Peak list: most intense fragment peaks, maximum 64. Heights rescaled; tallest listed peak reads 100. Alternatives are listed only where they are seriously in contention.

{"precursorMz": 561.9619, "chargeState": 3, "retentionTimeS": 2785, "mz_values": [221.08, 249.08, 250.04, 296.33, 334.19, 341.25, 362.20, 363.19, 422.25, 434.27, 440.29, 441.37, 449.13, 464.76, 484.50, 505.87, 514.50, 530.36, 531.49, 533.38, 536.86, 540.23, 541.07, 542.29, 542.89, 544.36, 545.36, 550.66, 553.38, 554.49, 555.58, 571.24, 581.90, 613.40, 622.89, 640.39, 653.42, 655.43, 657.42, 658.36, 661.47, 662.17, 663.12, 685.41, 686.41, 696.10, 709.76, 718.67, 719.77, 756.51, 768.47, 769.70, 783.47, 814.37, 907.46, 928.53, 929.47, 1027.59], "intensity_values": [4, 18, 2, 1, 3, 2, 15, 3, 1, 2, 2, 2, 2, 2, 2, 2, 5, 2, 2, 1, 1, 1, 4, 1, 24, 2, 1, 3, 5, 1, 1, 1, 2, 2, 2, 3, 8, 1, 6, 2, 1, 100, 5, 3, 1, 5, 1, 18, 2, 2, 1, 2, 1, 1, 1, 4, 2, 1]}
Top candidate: (-17.03)-QHIPVVVNENMVGHK
Estimated probability: 0.99
Modifications: cyclisation to pyroglutamate on the N-terminus
Formula: C74H118N22O21S
Intensity explained: 66%
Cleavages seen: 7 of 14
Protein: Small ribosomal subunit protein uS19 (rpsS, A0A1E7YTS2)
Taxon: Acidithiobacillus caldus
Precursor neutral mass: 1682.864 Da
Residues whose order the peaks leave open: Q1-H2, N8-E9, N10-V12, G13-K15
Assigned peaks:
341.25	y3
685.41	y6
928.53	y8
464.76	y8^2
514.50	y9^2
613.40	y11^2
662.17	y12^2
718.67	y13^2
249.08	b2
362.20	b3
657.42	b6
553.38	y5-18
640.39	b6-17
334.19	a3
530.36	a5
363.19	b3+i
554.49	y5-18+i
658.36	b6+i
686.41	y6+i
929.47	y8+i

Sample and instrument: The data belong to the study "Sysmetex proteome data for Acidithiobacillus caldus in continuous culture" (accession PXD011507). The sample was taken from Acidithiobacillus caldus. Experimental condition: strain: DSM 8584; genome: GCF_000175575.2; setting: axenic continuous culture, 38 °C; medium: Mackintosh basal salt medium with 5 mM potassium tetrathionate, pH 2.0. Cleavage enzyme: trypsin. The fragmentation method was CID, and the measurements were made on LTQ Orbitrap Elite. Fragment tolerance: 0.5 m/z.